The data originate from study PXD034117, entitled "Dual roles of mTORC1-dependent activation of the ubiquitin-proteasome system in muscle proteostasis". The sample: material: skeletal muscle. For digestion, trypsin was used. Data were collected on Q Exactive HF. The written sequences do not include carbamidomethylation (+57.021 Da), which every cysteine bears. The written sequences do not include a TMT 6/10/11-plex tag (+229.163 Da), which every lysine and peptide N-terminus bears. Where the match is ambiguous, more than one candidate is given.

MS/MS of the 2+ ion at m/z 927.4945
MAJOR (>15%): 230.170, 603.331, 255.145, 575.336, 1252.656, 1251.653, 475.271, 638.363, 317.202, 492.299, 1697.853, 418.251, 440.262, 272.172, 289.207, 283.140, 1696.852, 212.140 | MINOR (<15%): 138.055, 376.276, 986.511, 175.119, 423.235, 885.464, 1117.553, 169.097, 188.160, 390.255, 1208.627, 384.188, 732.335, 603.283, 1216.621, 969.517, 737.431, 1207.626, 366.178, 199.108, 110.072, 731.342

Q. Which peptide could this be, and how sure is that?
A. {"STGQPGQTMVPTPAPR": "99%"}

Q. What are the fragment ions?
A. internal-PA (169.097); y1 (175.119); internal-PT (199.108); cleaved tag (230.170); y2-NH3 (255.145); y2 (272.172); internal-GQP (283.140); a1 (289.207); b1 (317.202); internal-TGQP (384.188); a2 (390.255); b2 (418.251); y4-NH3 (423.235); y4 (440.262); b3 (475.271); a4 (575.336); b4 (603.331); y6 (638.363); y7 (737.431); b7 (885.464); y9 (969.517); b8 (986.511); b9 (1117.553); b10 (1216.621); y12 (1251.653); y12 13C (1252.656)